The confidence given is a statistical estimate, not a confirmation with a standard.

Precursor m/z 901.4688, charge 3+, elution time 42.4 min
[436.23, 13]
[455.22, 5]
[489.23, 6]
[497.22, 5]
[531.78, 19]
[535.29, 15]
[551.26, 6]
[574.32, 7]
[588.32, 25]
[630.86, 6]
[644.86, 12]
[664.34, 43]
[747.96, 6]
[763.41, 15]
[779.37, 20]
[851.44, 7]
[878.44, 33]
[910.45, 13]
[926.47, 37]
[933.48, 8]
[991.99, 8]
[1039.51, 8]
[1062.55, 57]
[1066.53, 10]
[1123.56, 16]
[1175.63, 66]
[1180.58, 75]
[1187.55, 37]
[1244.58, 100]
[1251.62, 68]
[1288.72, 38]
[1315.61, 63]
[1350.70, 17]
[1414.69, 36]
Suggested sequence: LGLTQKYEELLVAGGGM(ox)YVEVFNR
How sure: 90%
Calculated mass: 2701.3785 Da
Precursor mass error: +2.2 ppm
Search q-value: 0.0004
Observed mass: 2701.385 Da
Stretches of unproven order: L1-E9, G15-M17, F22-R24
Peak identities:
y3 436.23
b9²⁺ 531.78
y4 535.29
b10²⁺ 588.32
b11²⁺ 644.86
y5 664.34
y6 763.41
y7 926.47
b9 1062.55
y9-CH4SO 1066.53
b10 1175.63
y11-CH4SO 1180.58
y10 1187.55
y11 1244.58
y12-CH4SO 1251.62
b11 1288.72
y12 1315.61
y13 1414.69

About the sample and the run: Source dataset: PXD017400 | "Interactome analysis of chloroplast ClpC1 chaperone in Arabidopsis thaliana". Biological source: Arabidopsis thaliana. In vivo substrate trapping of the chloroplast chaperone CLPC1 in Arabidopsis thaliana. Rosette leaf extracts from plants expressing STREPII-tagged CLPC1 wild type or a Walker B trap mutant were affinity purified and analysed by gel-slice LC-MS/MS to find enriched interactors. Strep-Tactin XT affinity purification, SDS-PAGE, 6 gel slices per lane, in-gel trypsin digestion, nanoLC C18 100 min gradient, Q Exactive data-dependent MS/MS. Conditions of this sample: material: rosette leaf, StrepTactin affinity eluate. The enzyme used for digestion was trypsin. Instrument = Q Exactive.